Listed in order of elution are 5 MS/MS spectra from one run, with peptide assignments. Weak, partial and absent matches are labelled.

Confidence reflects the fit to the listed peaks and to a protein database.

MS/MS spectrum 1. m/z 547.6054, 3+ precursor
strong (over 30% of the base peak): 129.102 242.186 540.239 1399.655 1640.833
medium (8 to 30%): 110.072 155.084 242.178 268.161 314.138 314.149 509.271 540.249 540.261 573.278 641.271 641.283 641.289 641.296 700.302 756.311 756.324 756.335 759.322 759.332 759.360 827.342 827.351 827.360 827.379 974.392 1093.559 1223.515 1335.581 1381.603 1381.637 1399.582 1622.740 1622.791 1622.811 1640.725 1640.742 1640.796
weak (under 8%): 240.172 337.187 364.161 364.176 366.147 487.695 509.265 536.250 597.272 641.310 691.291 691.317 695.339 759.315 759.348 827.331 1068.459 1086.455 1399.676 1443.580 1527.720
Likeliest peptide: IKPGISAM(+15.99)ADTPEHAS
P(correct): 0.99
Runners-up: n/a
Elemental formula: C69H113N19O25S
Precursor error: +4.1 ppm
Matched intensity: 29%
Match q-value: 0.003
Annotated peaks: 110.072 [H immonium] | 242.186 [b2] | 314.149 [y3] | 364.161 [int(PEH)] | 487.695 [y9^2+] | 540.239 [y5] | 641.289 [y6] | 691.317 [y14-18^2+] | 700.302 [y14^2+] | 756.311 [y7] | 759.360 [b15-18^2+] | 827.351 [y8] | 974.392 [y9] | 1068.459 [y11-64] | 1381.603 [y14-18] | 1527.720 [y15] | 1640.796 [p]

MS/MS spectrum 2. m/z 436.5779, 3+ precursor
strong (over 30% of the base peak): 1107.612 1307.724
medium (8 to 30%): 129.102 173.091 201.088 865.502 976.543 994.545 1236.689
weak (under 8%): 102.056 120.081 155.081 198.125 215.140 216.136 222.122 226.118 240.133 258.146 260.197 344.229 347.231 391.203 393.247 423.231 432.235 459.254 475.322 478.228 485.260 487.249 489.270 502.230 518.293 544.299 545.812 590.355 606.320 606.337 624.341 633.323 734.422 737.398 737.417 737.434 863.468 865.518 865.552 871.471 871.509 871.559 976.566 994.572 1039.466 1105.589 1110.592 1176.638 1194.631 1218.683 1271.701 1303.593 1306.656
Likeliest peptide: AEIEKFDKSKL
P(correct): 0.99
Runners-up: n/a
Elemental formula: C59H98N14O19
Precursor error: -1.1 ppm
Matched intensity: 57%
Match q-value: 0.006
Annotated peaks: 102.056 [E immonium] | 120.081 [F immonium] | 173.091 [a2] | 201.088 [b2] | 260.197 [y2] | 344.229 [int(KSK)] | 347.231 [y3] | 475.322 [y4] | 478.228 [int(FDKS)] | 489.270 [y8-17^2+] | 545.812 [y9-17^2+] | 590.355 [y5] | 737.417 [y6] | 865.518 [y7] | 976.543 [y8-18] | 994.545 [y8] | 1176.638 [b10] | 1218.683 [y10-18] | 1236.689 [y10] | 1307.724 [p]

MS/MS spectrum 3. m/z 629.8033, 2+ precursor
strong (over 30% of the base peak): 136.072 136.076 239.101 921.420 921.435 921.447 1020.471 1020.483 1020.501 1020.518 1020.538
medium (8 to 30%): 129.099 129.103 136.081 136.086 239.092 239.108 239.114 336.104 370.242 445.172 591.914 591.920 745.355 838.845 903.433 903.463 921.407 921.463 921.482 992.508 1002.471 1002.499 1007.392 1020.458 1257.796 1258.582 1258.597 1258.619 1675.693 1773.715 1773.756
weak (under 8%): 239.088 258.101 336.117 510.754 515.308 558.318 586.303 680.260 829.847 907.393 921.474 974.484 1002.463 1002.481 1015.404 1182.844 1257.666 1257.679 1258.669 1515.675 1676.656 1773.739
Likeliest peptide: KIQESYGDVYG
P(correct): 0.75
Runners-up: none of these (confidence 0.25)
Annotated peaks: 136.076 [Y immonium] | 239.101 [y2] | 336.117 [int(YGD)] | 370.242 [b3] | 510.754 [b9^2+] | 903.433 [b8-18] | 921.435 [b8] | 992.508 [a9] | 1002.481 [b9-18] | 1020.501 [b9] | 1258.597 [p]

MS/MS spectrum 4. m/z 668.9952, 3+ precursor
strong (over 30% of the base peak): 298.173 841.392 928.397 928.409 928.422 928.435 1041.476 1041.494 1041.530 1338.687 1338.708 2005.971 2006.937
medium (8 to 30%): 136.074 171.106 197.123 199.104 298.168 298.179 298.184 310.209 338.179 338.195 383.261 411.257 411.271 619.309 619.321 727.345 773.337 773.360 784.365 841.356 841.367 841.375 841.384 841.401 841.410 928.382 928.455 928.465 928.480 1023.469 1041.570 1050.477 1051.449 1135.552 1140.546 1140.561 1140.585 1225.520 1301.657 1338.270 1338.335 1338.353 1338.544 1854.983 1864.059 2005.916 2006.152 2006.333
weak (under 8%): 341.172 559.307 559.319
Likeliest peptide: unidentified

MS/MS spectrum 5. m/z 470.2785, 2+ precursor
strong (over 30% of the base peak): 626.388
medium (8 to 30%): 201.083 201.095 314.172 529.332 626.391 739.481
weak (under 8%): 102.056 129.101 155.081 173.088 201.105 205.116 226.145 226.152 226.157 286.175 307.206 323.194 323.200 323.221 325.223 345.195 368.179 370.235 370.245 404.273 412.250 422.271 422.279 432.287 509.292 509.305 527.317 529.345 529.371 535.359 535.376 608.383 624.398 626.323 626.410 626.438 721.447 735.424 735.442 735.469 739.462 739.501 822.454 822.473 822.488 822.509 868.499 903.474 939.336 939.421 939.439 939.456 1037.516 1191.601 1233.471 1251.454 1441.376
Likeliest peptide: AELPPKVSV
P(correct): 0.98
Runners-up: n/a
Elemental formula: C43H74N10O13
Precursor error: -1.3 ppm
Matched intensity: 60%
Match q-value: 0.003
Annotated peaks: 102.056 [E immonium] | 201.083 [b2] | 205.116 [y2] | 226.152 [int(PK)] | 286.175 [a3] | 314.172 [b3] | 325.223 [int(PKV)] | 370.235 [y7^2+] | 422.271 [int(PPKV)] | 432.287 [y4] | 509.305 [int(PPKVS)] | 529.332 [y5] | 608.383 [y6-18] | 626.388 [y6] | 721.447 [y7-18] | 735.442 [b7] | 739.462 [y7] | 822.473 [b8] | 868.499 [y8]

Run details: The analysed material came from Homo sapiens. Experimental condition: run type: fraction series; strain: IHW09084; material: HLA-homozygous B lymphoblastoid cells; medium: RPMI with 15% fetal bovine serum and sodium pyruvate; extract: HLA-DQ-bound peptides (SPVL3 antibody affinity eluate); fraction: RP-HPLC fraction 18. No protease digestion was performed before the peptides were measured. Spectra from TripleTOF 5600.